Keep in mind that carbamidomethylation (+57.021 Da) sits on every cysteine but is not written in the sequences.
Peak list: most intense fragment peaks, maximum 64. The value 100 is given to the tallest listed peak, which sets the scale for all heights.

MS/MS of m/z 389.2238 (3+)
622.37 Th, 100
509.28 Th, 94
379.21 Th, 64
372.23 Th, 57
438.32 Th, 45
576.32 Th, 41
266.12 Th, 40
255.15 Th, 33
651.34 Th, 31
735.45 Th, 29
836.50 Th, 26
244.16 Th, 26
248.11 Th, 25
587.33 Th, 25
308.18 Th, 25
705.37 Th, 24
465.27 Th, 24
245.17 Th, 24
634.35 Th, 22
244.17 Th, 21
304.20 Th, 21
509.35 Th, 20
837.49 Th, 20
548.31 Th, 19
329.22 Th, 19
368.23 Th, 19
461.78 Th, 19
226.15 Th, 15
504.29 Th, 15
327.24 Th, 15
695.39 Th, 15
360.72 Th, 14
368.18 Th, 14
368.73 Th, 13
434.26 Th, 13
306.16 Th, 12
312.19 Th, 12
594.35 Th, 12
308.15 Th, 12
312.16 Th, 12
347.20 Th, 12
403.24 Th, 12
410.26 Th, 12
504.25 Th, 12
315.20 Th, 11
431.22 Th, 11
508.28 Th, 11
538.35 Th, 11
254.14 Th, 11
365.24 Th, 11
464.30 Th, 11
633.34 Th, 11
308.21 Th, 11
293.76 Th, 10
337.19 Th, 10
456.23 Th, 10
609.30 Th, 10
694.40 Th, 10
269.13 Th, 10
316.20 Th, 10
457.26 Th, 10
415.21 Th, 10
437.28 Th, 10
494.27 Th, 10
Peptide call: TVETLLHGAPK
Confidence: about even
Runners-up: TVETILHGAPK [about even]
The sequence fits with Ile and with Leu.
Fragment matches for the leading candidate: y(2) at 244.17, y(5)^2+ at 255.15, b(3)-H2O at 312.16, y(3) at 315.20, y(7)^2+ at 368.23, y(4) at 372.23, int. LHGA at 379.21, b(4) at 431.22, y(5) at 509.28, y(6) at 622.37, y(7) at 735.45, y(8) at 836.50

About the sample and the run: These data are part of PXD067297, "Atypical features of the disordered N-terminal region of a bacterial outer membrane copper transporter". This one is from Caulobacter vibrioides NA1000. Experimental condition: strain: NA1000; medium: PYE. The peptides result from digestion with trypsin. Note that the instrument was timsTOF Pro.